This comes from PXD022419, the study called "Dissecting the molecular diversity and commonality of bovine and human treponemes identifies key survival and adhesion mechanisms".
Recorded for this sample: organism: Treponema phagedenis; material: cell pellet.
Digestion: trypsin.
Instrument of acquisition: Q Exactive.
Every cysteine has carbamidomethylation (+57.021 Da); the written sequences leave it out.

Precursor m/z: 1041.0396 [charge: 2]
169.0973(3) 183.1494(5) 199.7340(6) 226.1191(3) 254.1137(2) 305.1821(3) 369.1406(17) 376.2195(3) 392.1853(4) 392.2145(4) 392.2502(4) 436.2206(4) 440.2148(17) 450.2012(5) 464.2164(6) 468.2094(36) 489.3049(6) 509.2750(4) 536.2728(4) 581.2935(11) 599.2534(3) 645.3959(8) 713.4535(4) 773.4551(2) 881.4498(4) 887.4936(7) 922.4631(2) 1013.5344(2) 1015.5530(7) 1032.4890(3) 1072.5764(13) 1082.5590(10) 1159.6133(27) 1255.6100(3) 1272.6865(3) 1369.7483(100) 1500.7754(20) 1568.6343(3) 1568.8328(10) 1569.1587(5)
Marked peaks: 226.1191 a3, 254.1137 b3, 305.1821 y3, 369.1406 b4, 376.2195 y4, 440.2148 a5, 450.2012 b5-H2O, 468.2094 b5, 489.3049 y5, 581.2935 b6, 645.3959 y7, 773.4551 y8, 887.4936 y9, 922.4631 b9, 1015.5530 y11, 1072.5764 y12, 1159.6133 y13, 1272.6865 y14, 1369.7483 y15, 1500.7754 y16
Candidate: N(-nh3)GVDVIMPISGGANQGVIASAK
Reliability: 0.70
Observed mass: 2080.065 Da